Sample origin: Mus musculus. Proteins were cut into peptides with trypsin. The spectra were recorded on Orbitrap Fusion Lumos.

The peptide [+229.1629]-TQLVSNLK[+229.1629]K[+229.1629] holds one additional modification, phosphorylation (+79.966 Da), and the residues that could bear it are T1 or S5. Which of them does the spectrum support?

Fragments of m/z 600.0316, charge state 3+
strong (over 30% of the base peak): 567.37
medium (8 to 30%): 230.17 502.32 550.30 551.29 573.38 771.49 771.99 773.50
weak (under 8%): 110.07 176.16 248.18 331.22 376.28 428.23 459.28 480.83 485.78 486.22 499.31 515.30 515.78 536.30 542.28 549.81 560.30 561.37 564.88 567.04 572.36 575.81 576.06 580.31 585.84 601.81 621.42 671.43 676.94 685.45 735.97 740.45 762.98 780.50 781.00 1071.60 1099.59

Take b1 at 331.22, b2 at 459.28 and b3 at 572.36: this evidence fits S5 and not T1. The modification is located at S5, i.e. [+229.1629]-TQLVS[+79.9663]NLK[+229.1629]K[+229.1629].

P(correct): 0.99
Ion assignments: 376.28 y1, 480.83 y4^2, 331.22 b1, 459.28 b2, 572.36 b3, 671.43 b4, 564.88 y6-H3PO4^2, 621.42 y7-H3PO4^2, 685.45 y8-H3PO4^2, 740.45 b5-H3PO4, 567.37 p-H3PO4^3, 230.17 intact tag